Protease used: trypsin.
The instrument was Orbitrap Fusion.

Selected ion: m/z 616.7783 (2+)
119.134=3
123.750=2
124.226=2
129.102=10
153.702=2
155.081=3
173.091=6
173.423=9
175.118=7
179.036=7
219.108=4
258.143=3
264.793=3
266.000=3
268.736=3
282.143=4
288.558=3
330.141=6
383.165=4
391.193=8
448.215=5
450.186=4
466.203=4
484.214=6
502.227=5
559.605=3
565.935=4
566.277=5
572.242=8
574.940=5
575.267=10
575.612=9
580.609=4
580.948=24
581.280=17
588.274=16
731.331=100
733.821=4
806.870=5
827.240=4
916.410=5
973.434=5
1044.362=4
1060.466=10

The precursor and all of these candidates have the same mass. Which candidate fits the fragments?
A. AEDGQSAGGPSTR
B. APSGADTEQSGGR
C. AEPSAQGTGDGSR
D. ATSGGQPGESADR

Answer: D

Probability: 99%
Marked peaks: y1 = 175.12; y4 = 448.22; y7 = 731.33; y9 = 916.41; y10 = 973.43; y11 = 1060.47; b2 = 173.09; b6 = 502.23; b2-H2O = 155.08; b6-H2O = 484.21; int(SGGQ) = 330.14